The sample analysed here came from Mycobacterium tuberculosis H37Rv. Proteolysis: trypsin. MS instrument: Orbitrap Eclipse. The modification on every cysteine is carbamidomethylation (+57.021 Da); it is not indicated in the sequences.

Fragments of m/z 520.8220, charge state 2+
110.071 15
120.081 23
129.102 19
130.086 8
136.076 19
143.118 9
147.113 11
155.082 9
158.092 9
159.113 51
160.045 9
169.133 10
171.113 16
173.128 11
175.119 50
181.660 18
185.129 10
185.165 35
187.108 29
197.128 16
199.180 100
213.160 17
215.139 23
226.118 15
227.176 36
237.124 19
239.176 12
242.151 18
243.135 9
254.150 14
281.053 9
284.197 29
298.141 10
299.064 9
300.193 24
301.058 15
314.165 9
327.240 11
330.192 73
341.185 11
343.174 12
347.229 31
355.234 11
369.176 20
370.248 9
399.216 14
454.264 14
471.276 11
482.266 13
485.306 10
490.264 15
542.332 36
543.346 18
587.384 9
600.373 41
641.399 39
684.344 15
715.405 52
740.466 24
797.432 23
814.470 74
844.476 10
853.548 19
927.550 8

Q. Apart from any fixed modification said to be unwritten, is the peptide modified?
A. The answer is no.

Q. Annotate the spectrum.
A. 147.113 y1 +K; 347.229 y3 +LS; 543.346 y5 +PV; 600.373 y6 +G; 715.405 y7 +D; 814.470 y8 +V; 927.550 y9 +L; 227.176 b2 +LL; 129.102 y1-18; 130.086 y1-17; 797.432 y8-17; 199.180 a2; 254.150 GPV internal; 300.193 VLS internal; 369.176 VDGP internal

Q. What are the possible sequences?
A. LLVDGPVLSK
Probability correct: 99%

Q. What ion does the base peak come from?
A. The signal at m/z 199.180 corresponds to a2, namely the first 2 residues (LL), charge 1+, minus CO.

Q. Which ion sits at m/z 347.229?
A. Ion y3 is the peak at m/z 347.229: the last 3 residues (LSK), charge 1+.

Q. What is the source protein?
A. ESX-1 secretion system ATPase EccB1 (eccB1, P9WNR7), residues 444 to 453.